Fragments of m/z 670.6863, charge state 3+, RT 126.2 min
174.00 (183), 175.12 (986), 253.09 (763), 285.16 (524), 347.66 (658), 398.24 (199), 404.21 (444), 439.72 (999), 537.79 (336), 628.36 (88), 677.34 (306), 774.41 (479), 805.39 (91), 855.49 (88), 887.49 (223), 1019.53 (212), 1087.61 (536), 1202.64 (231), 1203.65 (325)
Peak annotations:
m/z 175.12: y1 +R
m/z 677.34: y5
m/z 805.39: y6 +Q
m/z 1019.53: y8 +TL
m/z 1203.65: y10 +AI
m/z 347.66: b6^2
m/z 404.21: b7^2 +L
m/z 439.72: b8^2 +A
m/z 537.79: b10-H2O^2
Proposed peptides:
- RDVEHGLAITLQHYTTR: strong
PTMs: none; Theoretical neutral mass: 2009.0443 Da; Precursor mass error: -3.6 ppm; Share of listed intensity explained: 57%; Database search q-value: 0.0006; Protein's organism: Pseudomonas putida

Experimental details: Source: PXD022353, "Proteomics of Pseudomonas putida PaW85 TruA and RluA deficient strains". In terms of species, the sample is from Pseudomonas putida KT2440. Experimental condition: strain: PaW85 (KT2440 isogenic); material: whole cells; genotype: rluA deletion; medium: M9 glucose + casamino acids; time: mid-log phase. Enzyme: trypsin. These spectra were measured on LTQ Orbitrap XL.